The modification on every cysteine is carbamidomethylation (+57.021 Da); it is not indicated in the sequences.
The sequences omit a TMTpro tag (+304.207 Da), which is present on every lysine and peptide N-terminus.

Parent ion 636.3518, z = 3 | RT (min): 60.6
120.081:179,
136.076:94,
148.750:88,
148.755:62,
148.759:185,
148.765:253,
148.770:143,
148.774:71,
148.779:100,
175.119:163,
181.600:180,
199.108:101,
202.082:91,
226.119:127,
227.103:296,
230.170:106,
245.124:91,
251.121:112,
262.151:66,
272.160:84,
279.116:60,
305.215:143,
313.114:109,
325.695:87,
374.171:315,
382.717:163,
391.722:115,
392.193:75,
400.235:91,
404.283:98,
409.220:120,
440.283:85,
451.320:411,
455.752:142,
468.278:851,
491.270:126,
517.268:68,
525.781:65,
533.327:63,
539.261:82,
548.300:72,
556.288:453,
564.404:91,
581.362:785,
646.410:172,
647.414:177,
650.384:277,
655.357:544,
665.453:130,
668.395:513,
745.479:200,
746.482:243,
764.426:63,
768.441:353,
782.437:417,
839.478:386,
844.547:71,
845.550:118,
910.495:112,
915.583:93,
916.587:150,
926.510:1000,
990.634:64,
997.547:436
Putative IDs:
- YLSNQASALVFFSR: 0.99
PTMs: only the fixed ones
Formula: C82[13C]7H136N20[15N]2O24
Theoretical neutral mass: 1906.0273 Da
Protein: Alpha-N-acetylgalactosaminidase (Naga, Q9QWR8)
Position in protein: 330-343
Taxon: Mus musculus
Precursor neutral mass: 1906.034 Da
Order not fixed by the main ion series: none
What each peak is:
120.081:179 "immonium F",
136.076:94 "immonium Y",
148.750:88 "?",
148.755:62 "?",
148.759:185 "?",
148.765:253 "?",
148.770:143 "?",
148.774:71 "?",
148.779:100 "?",
175.119:163 "y(1)",
181.600:180 "?",
199.108:101 "?",
202.082:91 "internal-SN",
226.119:127 "?",
227.103:296 "?",
230.170:106 "?",
245.124:91 "y(2)-NH3",
251.121:112 "?",
262.151:66 "y(2)",
272.160:84 "internal-SAL",
279.116:60 "?",
305.215:143 "whole tag",
313.114:109 "?",
325.695:87 "?",
374.171:315 "?",
382.717:163 "?",
391.722:115 "?",
392.193:75 "y(3)-NH3",
400.235:91 "?",
404.283:98 "?",
409.220:120 "y(3)",
440.283:85 "a(1)",
451.320:411 "?",
455.752:142 "?",
468.278:851 "b(1)",
491.270:126 "?",
517.268:68 "?",
525.781:65 "?",
533.327:63 "?",
539.261:82 "y(4)-NH3",
548.300:72 "?",
556.288:453 "y(4)",
564.404:91 "?",
581.362:785 "b(2)",
646.410:172 "?",
647.414:177 "?",
650.384:277 "b(3)-H2O",
655.357:544 "y(5)",
665.453:130 "?",
668.395:513 "b(3)",
745.479:200 "?",
746.482:243 "?",
764.426:63 "b(4)-H2O",
768.441:353 "y(6)",
782.437:417 "b(4)",
839.478:386 "y(7)",
844.547:71 "?",
845.550:118 "?",
910.495:112 "b(5)",
915.583:93 "?",
916.587:150 "?",
926.510:1000 "y(8)",
990.634:64 "?",
997.547:436 "y(9)"

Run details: Organism: Mus musculus. Reduction, alkylation, SP3 cleanup, trypsin/Lys-C digestion, TMTpro-16plex labelling, pooling, basic pH reverse-phase fractionation (24 fractions, 12 analysed), stage-tip desalting, LC-MS/MS on Orbitrap Eclipse. The enzyme used for digestion was trypsin. Instrument: Orbitrap Eclipse (fragmentation by HCD).